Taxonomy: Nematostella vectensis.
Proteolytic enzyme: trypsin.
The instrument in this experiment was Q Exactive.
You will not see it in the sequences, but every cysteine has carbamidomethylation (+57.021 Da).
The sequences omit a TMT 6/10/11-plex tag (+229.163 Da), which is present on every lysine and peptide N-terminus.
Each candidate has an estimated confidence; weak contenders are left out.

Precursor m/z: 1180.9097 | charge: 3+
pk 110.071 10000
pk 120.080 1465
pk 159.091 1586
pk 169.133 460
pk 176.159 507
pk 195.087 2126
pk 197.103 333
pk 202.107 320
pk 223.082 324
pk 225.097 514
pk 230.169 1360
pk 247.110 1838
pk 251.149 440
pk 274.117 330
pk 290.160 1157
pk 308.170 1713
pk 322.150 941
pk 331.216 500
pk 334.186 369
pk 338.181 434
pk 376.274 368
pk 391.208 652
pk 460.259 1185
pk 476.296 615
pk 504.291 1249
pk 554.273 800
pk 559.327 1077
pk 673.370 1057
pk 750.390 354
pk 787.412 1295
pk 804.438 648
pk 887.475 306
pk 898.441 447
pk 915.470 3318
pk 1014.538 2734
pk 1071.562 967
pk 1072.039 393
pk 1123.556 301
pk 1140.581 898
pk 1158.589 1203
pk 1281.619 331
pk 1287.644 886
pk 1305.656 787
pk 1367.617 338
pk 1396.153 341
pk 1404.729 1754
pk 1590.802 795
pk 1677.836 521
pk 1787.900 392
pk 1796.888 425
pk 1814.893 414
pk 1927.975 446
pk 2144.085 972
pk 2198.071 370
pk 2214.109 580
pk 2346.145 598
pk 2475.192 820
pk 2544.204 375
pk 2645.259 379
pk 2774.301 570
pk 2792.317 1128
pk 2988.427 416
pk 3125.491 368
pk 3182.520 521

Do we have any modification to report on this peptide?
No reportable modification.

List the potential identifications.
TEVNNQVGSFVWSHLTNAMESTEPVHGLPM, 0.99

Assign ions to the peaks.
| m/z | ion |
|---|---|
| 110.07 | imm(H) |
| 120.08 | imm(F) |
| 159.09 | imm(W) |
| 195.09 | int. HG |
| 197.10 | int. SH-CO |
| 225.10 | int. SH |
| 230.17 | intact tag |
| 247.11 | y2 |
| 251.15 | int. HL |
| 274.12 | int. WS |
| 308.17 | int. HGL |
| 331.22 | b1 |
| 334.19 | int. PVH |
| 338.18 | int. SHL |
| 391.21 | int. PVHG |
| 460.26 | b2 |
| 504.29 | int. PVHGL |
| 554.27 | y5 |
| 559.33 | b3 |
| 673.37 | b4 |
| 750.39 | y7 |
| 787.41 | b5 |
| 887.48 | a6 |
| 898.44 | b6-NH3 |
| 915.47 | b6 |
| 1014.54 | b7 |
| 1071.56 | b8 |
| 1072.04 | b17^2 |
| 1140.58 | b9-H2O |
| 1158.59 | b9 |
| 1287.64 | b10-H2O |
| 1305.66 | b10 |
| 1396.15 | b23^2 |
| 1404.73 | b11 |
| 1590.80 | b12 |
| 1677.84 | b13 |
| 1796.89 | b14-H2O |
| 1814.89 | b14 |
| 1927.98 | b15 |
| 2214.11 | b18 |
| 2544.20 | b21-NH3 |
| 2645.26 | b22-NH3 |
| 2774.30 | b23-NH3 |

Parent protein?
Vitellogenin domain-containing protein (NEMVEDRAFT_v1g84136, A7RK90), residues 73 to 102.

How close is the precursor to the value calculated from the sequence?
theoretical_mz=1180.9078; error=+1.6 ppm.

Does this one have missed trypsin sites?
Zero.

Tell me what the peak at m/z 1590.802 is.
m/z 1590.802 is b12: the first 12 residues (TEVNNQVGSFVW), charge 1+.